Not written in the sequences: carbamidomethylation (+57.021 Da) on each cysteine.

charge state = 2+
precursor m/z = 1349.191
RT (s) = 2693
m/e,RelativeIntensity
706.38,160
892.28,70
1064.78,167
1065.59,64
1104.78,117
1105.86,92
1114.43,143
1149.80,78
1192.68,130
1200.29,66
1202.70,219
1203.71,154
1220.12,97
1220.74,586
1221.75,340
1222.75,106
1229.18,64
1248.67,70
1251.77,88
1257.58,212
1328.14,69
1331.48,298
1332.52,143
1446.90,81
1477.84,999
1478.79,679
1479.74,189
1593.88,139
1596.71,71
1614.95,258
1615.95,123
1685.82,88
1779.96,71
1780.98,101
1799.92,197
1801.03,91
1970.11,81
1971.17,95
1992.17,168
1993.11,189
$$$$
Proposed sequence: AIGGTAVGTGINAHPEFGELVSEEITK - very high
Modifications: none
Share of listed intensity explained: 80%
Backbone bonds with an ion: 14 of 26
Protein's organism: Bacillus subtilis
Measured neutral mass: 2696.367 Da
Marked peaks: 1477.84 y(13); 1478.79 y(13) isotope; 1220.74 b(14); 1221.75 b(14) isotope; 1614.95 y(14); 1202.70 b(14)-18; 1257.58 y(25)^2; 1799.92 y(16); 1993.11 b(21) isotope; 1992.17 b(21); 1064.78 y(20)^2; 706.38 y(6); 1114.43 y(21)^2; 1593.88 b(17); 1192.68 a(14); 1615.95 y(14) isotope; 1104.78 y(10); 1971.17 y(18) isotope; 1105.86 y(10) isotope; 1801.03 y(16) isotope; 1685.82 y(15); 1251.77 y(11); 1970.11 y(18); 1446.90 b(16); 1149.80 y(22)^2; 1779.96 b(19); 1596.71 y(14)-18; 1200.29 y(23)^2

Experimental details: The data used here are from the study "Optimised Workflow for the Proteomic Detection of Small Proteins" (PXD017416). The sample under study is from Bacillus subtilis subsp. subtilis str. 168. Experimental condition: strain: 168 trp+; material: cells (intracellular proteins); extract: Lys-C digest; method: LTQ Orbitrap Elite, CID. Fragmentation: CID. Expect fragment mass errors of up to 0.5 m/z.